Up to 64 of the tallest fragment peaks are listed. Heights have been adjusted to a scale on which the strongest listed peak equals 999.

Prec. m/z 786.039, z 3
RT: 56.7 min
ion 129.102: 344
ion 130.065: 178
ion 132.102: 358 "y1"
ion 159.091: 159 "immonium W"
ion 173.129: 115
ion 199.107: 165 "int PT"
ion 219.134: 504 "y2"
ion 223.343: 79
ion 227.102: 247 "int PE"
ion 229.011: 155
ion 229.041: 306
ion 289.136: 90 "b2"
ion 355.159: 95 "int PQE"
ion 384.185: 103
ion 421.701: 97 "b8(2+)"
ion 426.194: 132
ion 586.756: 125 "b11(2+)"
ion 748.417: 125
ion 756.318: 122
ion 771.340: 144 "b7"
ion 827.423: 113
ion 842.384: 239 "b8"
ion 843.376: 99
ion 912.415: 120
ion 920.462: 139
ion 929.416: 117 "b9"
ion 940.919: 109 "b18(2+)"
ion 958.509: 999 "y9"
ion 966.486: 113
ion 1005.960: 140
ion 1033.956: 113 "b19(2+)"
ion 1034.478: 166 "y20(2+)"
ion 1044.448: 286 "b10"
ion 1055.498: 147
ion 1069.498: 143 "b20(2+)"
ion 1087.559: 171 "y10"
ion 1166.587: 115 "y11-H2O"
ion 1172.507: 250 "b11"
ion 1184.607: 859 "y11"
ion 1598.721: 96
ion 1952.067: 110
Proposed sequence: KC(cam)PQEAGASDQPEPTRGAWASL, very strong, 99%
PTMs: carbamidomethylation on C2
Chemical formula: C99H154N30O35S
Matched intensity: 67%
Protein: A-kinase anchor protein 5 (AKAP5, P24588)
Residues: 61-82
Precursor neutral mass: 2355.095 Da
Residues the ladder does not order: K1-C2, P3-G7, P14-A18

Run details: The sample analysed here came from Homo sapiens. Sample details: material: frontal cortex; clinical group: Alzheimer's disease. Protein digestion was performed with Lys-N. The peptide ions were fragmented by HCD; the mass spectrometer was Orbitrap Eclipse.